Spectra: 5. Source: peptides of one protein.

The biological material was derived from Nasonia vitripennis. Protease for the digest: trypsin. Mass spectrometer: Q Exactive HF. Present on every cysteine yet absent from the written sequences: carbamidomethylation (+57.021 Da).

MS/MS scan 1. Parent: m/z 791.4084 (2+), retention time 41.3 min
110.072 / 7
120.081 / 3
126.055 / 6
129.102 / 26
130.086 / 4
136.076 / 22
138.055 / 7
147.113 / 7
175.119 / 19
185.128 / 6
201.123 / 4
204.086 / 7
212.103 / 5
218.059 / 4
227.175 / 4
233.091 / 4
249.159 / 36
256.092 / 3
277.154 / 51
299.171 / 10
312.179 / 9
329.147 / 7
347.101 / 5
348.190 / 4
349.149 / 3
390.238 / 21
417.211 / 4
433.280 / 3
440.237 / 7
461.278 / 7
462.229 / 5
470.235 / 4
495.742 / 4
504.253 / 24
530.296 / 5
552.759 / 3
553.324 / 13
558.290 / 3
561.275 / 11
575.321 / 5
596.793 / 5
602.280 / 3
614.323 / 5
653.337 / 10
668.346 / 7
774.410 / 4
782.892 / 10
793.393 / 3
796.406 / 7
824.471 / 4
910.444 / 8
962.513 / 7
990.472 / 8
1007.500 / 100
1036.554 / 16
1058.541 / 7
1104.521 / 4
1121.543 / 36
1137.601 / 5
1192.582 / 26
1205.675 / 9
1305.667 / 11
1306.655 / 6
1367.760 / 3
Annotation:
175.12  y1
312.18  y2
440.24  y3
553.32  y4
668.35  y5
796.41  y6
910.44  y7
1007.50  y8
504.25  y8(2+)
1121.54  y9
561.28  y9(2+)
1192.58  y10
596.79  y10(2+)
1305.67  y11
653.34  y11(2+)
277.15  b2
390.24  b3
461.28  b4
575.32  b5
990.47  y8-NH3
495.74  y8-NH3(2+)
1104.52  y9-NH3
552.76  y9-NH3(2+)
558.29  b5-NH3
249.16  a2
433.28  a4
782.89  precursor-NH3(2+)
185.13  internal-LA
212.10  internal-NP
227.18  internal-LL
299.17  internal-LAN
110.07  imm(H)
136.08  imm(Y)
Peptide candidates:
* YLLANPNQDLQHR (0.99)

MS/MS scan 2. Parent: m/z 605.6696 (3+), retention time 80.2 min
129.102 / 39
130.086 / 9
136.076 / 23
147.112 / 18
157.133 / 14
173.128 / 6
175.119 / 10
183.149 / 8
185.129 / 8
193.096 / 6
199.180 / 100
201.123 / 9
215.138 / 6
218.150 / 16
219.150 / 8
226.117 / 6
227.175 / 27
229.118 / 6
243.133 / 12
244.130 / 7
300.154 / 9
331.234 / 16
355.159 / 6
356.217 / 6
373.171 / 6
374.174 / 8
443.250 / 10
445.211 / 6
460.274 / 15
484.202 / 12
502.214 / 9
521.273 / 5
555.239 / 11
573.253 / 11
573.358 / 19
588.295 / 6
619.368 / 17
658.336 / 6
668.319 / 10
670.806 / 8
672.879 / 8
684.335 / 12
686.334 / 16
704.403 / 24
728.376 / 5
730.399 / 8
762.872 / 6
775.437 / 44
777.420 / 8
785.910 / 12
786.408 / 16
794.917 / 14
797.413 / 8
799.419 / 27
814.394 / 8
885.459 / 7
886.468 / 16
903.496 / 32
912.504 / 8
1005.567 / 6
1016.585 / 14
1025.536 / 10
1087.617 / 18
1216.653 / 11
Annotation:
147.11  y1
218.15  y2
331.23  y3
460.27  y4
573.36  y5
704.40  y6
775.44  y7
903.50  y8
1016.59  y9
1087.62  y10
1216.65  y11
672.88  y12(2+)
730.40  y13(2+)
794.92  y14(2+)
227.18  b2
356.22  b3
728.38  b6
799.42  b7
912.50  b8
129.10  y1-H2O
130.09  y1-NH3
201.12  y2-NH3
443.25  y4-NH3
886.47  y8-NH3
785.91  y14-H2O(2+)
786.41  y14-NH3(2+)
199.18  a2
157.13  internal-AI-CO
185.13  internal-AI
215.14  internal-IE-CO
243.13  internal-IE
244.13  internal-DK
355.16  internal-EDK-H2O
373.17  internal-EDK
374.17  internal-MIE
445.21  internal-AMIE
502.21  internal-EDKE
Peptide candidates:
* LIEDKEAIQAMIELAK (0.99)

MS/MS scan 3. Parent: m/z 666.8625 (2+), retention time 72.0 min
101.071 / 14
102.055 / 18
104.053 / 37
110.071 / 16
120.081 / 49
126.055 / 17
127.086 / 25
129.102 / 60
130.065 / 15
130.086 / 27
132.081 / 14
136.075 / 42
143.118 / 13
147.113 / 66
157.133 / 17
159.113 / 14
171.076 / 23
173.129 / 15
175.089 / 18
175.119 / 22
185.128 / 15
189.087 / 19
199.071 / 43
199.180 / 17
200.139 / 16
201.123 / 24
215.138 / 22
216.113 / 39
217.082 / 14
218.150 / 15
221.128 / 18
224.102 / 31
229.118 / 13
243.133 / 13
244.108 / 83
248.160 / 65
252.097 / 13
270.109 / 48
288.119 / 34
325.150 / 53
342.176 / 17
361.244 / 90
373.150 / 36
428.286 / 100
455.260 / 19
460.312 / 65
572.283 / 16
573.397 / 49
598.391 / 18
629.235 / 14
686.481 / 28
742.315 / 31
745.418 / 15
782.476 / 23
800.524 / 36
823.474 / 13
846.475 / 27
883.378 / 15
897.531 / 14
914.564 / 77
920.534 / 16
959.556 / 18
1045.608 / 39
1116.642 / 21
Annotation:
147.11  y1
248.16  y2
361.24  y3
460.31  y4
573.40  y5
686.48  y6
800.52  y7
914.56  y8
1045.61  y9
1116.64  y10
217.08  b2
288.12  b3
129.10  y1-H2O
130.09  y1-NH3
897.53  y8-NH3
199.07  b2-H2O
270.11  b3-H2O
629.24  b6-H2O
742.32  b7-H2O
102.06  a1
189.09  a2
215.14  internal-LT
342.18  internal-NNL
455.26  internal-NNLL
104.05  imm(M)
Peptide candidates:
* ESAMNNLLVLTK (0.99)

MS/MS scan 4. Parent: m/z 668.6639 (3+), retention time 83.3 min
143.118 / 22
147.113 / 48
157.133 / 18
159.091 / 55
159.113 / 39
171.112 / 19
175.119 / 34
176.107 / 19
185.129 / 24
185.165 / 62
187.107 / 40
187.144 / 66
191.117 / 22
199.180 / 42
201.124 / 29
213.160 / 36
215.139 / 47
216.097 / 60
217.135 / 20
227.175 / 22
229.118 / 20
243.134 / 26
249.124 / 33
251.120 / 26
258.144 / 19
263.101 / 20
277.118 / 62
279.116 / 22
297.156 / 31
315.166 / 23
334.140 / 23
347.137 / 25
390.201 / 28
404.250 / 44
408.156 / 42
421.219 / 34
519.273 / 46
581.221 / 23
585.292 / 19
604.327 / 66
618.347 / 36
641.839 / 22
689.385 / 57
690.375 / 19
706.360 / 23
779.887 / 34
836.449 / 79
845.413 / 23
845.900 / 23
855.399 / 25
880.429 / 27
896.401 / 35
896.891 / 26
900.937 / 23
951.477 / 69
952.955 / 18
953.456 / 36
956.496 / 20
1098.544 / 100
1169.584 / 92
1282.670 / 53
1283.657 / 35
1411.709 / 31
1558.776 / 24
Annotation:
147.11  y1
404.25  y3
519.27  y4
618.35  y5
689.39  y6
836.45  y7
951.48  y8
1098.54  y9
1169.58  y10
585.29  y10(2+)
1282.67  y11
641.84  y11(2+)
1411.71  y12
706.36  y12(2+)
1558.78  y13
779.89  y13(2+)
845.41  y14(2+)
952.96  y16(2+)
187.11  b2
315.17  b3
258.14  y2-H2O
900.94  y15-NH3(2+)
297.16  b3-H2O
159.11  a2
143.12  internal-AV-CO
157.13  internal-LA-CO
171.11  internal-AV
185.13  internal-LA
215.14  internal-EL-CO
216.10  internal-SQ
243.13  internal-EL
249.12  internal-FE-CO
251.12  internal-MF-CO
263.10  internal-FD
277.12  internal-FE
279.12  internal-MF
334.14  internal-AFD
347.14  internal-SQM
390.20  internal-FEL
408.16  internal-MFE
953.46  y16(2+) 13C
Peptide candidates:
* VSQMFELAFDFAVDKEK (0.99)

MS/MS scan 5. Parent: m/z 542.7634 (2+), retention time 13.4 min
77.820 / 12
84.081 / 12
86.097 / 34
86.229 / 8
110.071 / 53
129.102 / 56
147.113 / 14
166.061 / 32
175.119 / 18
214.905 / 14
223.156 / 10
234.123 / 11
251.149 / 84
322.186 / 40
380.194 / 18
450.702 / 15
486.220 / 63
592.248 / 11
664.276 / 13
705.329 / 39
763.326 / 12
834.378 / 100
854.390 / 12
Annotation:
175.12  y1
592.25  y4
705.33  y5
834.38  y6
486.22  y7(2+)
251.15  b2
380.19  b3
223.16  a2
86.10  imm(L/I)
110.07  imm(H)
Peptide candidates:
* LHEICQER (0.99)

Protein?
UNC-45/Cro1/She4 central domain-containing protein (A0A7M7G5Z9).

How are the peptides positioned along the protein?
LHEICQER (123-130), VSQMFELAFDFAVDKEK (141-157), ESAMNNLLVLTK (159-170), LIEDKEAIQAMIELAK (549-564), YLLANPNQDLQHR (848-860).

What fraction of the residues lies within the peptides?
They cover 66 of 946 residues (7%).